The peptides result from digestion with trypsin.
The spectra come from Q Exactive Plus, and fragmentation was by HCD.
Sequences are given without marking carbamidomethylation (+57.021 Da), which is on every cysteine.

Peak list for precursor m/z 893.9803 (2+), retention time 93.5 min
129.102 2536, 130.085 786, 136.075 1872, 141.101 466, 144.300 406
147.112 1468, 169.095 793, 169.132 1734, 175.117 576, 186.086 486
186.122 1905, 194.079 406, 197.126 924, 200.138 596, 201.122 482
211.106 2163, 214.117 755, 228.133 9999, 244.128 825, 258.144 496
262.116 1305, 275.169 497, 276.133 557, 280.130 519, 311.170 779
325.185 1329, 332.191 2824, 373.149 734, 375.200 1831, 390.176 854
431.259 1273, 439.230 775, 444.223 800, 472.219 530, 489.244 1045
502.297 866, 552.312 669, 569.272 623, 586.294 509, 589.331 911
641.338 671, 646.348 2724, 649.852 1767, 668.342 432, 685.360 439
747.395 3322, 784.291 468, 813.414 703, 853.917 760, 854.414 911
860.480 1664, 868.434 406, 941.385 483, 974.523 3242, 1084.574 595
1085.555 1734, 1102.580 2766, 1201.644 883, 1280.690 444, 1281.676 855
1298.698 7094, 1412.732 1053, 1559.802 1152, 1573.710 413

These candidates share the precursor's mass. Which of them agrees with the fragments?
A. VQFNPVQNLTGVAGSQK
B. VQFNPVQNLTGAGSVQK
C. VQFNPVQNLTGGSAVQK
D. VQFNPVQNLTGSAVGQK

Answer: D
b and y ion matches: 19 for A, 19 for B, 19 for C and 22 for D.

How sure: very high, 99%
Fragment ions: 129.102 [y1-18]; 130.085 [y1-17]; 147.112 [y1]; 169.132 [internal PV-28]; 186.086 [internal GQ]; 197.126 [internal PV]; 200.138 [a2]; 211.106 [b2-17]; 228.133 [b2]; 258.144 [y2-17]; 262.116 [internal FN]; 275.169 [y2]; 276.133 [internal QF]; 311.170 [internal NPV]; 325.185 [internal PVQ]; 332.191 [y3]; 375.200 [b3]; 390.176 [internal QFN]; 431.259 [y4]; 439.230 [internal NPVQ]; 472.219 [b4-17]; 489.244 [b4]; 502.297 [y5]; 552.312 [internal PVQNL]; 569.272 [b5-17]; 586.294 [b5]; 589.331 [y6]; 641.338 [y13-17^2]; 646.348 [y7]; 649.852 [y13^2]; 668.342 [b6-17]; 685.360 [b6]; 747.395 [y8]; 813.414 [b7]; 860.480 [y9]; 974.523 [y10]; 1084.574 [y11-18]; 1085.555 [y11-17]; 1102.580 [y11]; 1201.644 [y12]; 1280.690 [y13-18]; 1281.676 [y13-17]; 1298.698 [y13]; 1412.732 [y14]; 1559.802 [y15]